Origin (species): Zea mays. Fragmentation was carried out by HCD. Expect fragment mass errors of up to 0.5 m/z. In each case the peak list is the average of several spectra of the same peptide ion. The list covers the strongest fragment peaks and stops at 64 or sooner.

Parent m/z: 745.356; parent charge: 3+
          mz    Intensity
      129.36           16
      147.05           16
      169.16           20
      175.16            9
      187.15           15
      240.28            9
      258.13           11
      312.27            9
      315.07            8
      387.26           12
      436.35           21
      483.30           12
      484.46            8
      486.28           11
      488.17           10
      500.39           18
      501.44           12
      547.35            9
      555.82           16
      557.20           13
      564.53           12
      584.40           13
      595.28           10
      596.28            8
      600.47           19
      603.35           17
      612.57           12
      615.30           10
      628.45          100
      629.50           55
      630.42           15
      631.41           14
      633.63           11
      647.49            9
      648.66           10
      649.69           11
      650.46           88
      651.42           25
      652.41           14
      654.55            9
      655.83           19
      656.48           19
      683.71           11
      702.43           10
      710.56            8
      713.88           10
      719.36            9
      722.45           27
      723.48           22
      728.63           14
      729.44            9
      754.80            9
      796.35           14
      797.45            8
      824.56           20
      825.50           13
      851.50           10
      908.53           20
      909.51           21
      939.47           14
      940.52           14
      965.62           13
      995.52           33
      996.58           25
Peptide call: RTEIQPVDNGESGEASQSTTK (0.99)
Mods: none
Elemental formula: C89H148N28O39
Calculated mass: 2233.0458 Da
Explained intensity: 42%
Backbone bonds with an ion: 14 of 20
Stretches of unproven order: R1-E3, P6-V7, N9-G10, S16-Q17
Matched peaks: 147.05 y1 | 175.16 y3^2+ | 436.35 y4 | 651.42 y6 | 722.45 y7 | 851.50 y8 | 908.53 y9 | 995.52 y10 | 648.66 y13^2+ | 387.26 b3 | 500.39 b4 | 628.45 b5 | 824.56 b7 | 555.82 b10^2+ | 483.30 b4-NH3 | 600.47 a5 | 629.50 b5 13C | 825.50 b7 13C | 996.58 y10 13C